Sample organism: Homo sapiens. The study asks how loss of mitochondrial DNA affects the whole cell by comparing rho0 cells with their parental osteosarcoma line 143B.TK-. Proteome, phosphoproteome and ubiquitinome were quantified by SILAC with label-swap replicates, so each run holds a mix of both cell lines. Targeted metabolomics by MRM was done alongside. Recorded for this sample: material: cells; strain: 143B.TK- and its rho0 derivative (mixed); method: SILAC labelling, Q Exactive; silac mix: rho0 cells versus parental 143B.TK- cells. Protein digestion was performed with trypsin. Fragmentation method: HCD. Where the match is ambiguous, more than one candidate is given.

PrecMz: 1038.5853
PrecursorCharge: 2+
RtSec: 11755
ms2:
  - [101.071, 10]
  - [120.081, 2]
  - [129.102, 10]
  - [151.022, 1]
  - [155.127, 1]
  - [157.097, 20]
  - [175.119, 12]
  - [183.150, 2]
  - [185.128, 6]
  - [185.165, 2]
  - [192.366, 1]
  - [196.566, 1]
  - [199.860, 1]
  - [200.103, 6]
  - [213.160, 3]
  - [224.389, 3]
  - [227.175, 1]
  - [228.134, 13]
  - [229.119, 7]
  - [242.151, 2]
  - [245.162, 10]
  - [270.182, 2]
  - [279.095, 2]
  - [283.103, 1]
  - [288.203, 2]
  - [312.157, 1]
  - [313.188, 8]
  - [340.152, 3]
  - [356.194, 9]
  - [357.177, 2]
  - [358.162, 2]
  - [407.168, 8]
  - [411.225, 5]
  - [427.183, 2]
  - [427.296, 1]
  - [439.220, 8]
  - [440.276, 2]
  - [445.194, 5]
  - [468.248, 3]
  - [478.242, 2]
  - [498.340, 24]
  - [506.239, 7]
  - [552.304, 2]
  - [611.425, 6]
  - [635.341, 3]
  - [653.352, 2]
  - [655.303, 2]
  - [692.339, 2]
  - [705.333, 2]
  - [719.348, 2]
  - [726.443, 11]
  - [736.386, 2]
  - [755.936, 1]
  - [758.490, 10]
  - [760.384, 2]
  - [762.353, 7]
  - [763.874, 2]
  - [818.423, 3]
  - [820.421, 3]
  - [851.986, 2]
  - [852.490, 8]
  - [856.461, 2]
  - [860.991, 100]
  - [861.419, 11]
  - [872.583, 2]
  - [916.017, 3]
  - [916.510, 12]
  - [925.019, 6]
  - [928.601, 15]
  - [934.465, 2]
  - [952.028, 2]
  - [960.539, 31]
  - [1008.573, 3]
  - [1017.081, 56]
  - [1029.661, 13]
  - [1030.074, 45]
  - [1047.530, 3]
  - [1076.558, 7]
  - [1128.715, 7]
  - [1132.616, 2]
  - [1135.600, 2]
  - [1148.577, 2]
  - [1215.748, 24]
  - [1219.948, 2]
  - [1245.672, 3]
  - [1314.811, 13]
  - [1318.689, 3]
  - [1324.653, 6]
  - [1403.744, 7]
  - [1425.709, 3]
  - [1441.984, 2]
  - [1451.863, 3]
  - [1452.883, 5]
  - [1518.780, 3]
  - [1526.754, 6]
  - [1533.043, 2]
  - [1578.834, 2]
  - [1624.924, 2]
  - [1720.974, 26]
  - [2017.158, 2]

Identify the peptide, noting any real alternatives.
[Carbamyl]-IAQPGDHVSVTGIFLPILR
ID confidence: 99%
Not ruled out: n/a

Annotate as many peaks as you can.
860.991 y16^2, 1030.074 precursor-NH3^2, 960.539 y18^2, 1720.974 y16, 498.340 y4, 1215.748 y11, 157.097 b1, 928.601 y8, 228.134 b2, 1314.811 y12, 916.510 y17-NH3^2, 175.119 y1, 861.419 b8, 726.443 y13^2, 129.102 a1, 101.071 imm. Q, 758.490 y6, 356.194 b3, 407.168 internal PGDH, 852.490 y16-NH3^2, 762.353 b7, 1128.715 y10, 506.239 internal PGDHV, 925.019 y17^2, 200.103 internal AQ, 611.425 y5, 916.017 y17-H2O^2, 1451.863 y13, 1318.689 b13, 1047.530 b10, 1578.834 b15, 952.028 y18-NH3^2, 120.081 imm. F, 851.986 y16-H2O^2, 1148.577 b11, 288.203 y2, 227.175 internal IL